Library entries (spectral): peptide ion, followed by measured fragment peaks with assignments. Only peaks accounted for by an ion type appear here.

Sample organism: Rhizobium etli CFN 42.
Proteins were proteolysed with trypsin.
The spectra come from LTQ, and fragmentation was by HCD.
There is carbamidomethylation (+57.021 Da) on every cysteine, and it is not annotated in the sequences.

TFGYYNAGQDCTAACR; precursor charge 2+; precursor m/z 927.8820
120.081 5 imm F
136.076 31 imm Y
175.119 14 y1
186.087 2 NA internal
221.129 47 a2
249.124 27 b2
278.114 9 YN internal
288.135 3 b3-H2O
306.145 43 b3
335.150 15 y2
349.151 3 YNA internal
368.162 6 FGY internal
372.155 2 AGQD internal
406.189 14 y3
441.181 2 YYN internal
441.214 17 a4
451.198 2 b4-H2O
469.209 3 b4
477.224 11 y4
498.199 2 GYYN internal
560.260 2 y5-H2O
578.272 7 y5
614.261 2 b5-H2O
729.291 6 b6-NH3
738.303 36 y6
800.333 2 b7-NH3
817.349 2 b7
853.329 31 y7
964.364 3 y8-NH3
981.389 18 y8
1021.381 6 y9-NH3
1038.411 100 y9
1109.448 61 y10
1206.467 12 y11-NH3
1223.491 73 y11
1369.522 7 y12-NH3
1386.554 47 y12
1549.624 5 y13
1606.640 14 y14
How sure: firm